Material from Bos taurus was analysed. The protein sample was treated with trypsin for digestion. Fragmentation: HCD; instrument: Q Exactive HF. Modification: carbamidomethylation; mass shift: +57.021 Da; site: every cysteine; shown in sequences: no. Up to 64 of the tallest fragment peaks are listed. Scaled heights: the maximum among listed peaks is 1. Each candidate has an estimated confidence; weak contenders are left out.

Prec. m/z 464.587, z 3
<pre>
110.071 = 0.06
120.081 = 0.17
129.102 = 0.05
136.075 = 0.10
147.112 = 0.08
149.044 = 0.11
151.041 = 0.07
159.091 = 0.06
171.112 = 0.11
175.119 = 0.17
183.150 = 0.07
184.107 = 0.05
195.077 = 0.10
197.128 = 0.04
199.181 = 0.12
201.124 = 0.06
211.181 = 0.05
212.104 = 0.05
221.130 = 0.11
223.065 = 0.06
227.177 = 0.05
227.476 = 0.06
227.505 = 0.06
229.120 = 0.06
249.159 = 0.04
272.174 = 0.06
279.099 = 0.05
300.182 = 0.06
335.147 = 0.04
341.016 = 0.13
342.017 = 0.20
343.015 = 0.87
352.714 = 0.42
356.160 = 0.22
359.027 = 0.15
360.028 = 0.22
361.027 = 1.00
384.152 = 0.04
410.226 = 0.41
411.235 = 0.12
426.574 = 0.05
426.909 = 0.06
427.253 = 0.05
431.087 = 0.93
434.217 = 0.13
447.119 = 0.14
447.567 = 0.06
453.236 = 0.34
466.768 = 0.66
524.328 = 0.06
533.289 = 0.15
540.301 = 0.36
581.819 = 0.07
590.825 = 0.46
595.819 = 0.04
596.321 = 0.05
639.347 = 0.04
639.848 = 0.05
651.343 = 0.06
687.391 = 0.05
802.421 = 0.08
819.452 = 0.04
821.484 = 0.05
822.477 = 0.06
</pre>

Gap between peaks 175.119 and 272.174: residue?
The interval measures 97.055 and matches proline (P), residue mass 97.053.

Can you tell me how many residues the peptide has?
11 amino acid residues.

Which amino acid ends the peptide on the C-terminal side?
Arginine, i.e. R.

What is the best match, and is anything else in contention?
NPTFLDYIRPR
Confidence: high

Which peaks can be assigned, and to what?
120.081 → imm F
136.075 → imm Y
175.119 → y1+
184.107 → a2+
195.077 → b2-NH3+
212.104 → b2+
272.174 → y2+
352.714 → y5++
410.226 → y6++
466.768 → y7++
524.328 → y4-NH3+
540.301 → y8++
581.819 → y9-H2O++
590.825 → y9++
639.347 → y10++
639.848 → y10++ iso1
687.391 → y5-NH3+
802.421 → y6-NH3+
819.452 → y6+

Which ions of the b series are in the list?
b2.